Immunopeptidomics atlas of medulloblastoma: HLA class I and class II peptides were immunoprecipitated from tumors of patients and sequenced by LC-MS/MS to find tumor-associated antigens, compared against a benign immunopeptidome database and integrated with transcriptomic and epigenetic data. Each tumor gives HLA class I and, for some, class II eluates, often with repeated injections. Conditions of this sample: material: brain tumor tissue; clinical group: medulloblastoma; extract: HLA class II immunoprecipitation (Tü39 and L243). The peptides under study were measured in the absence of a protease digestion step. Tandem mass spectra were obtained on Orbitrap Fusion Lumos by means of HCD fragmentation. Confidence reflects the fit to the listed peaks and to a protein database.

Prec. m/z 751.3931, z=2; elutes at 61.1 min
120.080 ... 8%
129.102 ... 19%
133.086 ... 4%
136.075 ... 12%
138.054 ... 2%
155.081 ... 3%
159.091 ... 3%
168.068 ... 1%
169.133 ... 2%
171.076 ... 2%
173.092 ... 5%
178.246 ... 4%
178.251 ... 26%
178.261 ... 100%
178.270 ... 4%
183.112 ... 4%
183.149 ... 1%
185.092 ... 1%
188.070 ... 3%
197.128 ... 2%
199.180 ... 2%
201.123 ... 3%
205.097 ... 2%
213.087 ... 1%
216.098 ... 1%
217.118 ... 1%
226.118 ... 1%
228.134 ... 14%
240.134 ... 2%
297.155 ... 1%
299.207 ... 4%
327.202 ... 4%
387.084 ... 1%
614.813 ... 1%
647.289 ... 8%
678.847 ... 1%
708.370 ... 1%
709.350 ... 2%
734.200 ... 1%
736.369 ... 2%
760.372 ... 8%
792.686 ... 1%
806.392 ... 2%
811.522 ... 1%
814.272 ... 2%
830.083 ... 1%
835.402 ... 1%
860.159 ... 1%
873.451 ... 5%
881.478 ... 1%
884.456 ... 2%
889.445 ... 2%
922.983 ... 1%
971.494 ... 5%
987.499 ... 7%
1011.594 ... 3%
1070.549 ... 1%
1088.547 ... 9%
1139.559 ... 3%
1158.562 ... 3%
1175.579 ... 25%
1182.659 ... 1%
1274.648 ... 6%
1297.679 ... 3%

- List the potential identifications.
  * AGVVSTNLIRNGDW	very high, 99%

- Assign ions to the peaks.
  159.09 [W immonium]; 205.10 [y1]; 228.13 [b3]; 299.21 [a4]; 327.20 [b4]; 647.29 [y5]; 678.85 [y12-NH3++]; 760.37 [y6]; 873.45 [y7]; 987.50 [y8]; 1011.59 [b10]; 1088.55 [y9]; 1158.56 [y10-NH3]; 1175.58 [y10]; 1182.66 [b12]; 1274.65 [y11]; 1297.68 [b13]

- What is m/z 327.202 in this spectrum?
  m/z 327.202 is labelled b4, which refers to the first 4 residues (AGVV), charge 1+.

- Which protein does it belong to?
  HLA class II histocompatibility antigen, DP beta 1 chain (HLA-DPB1, P04440), residues 167 to 180.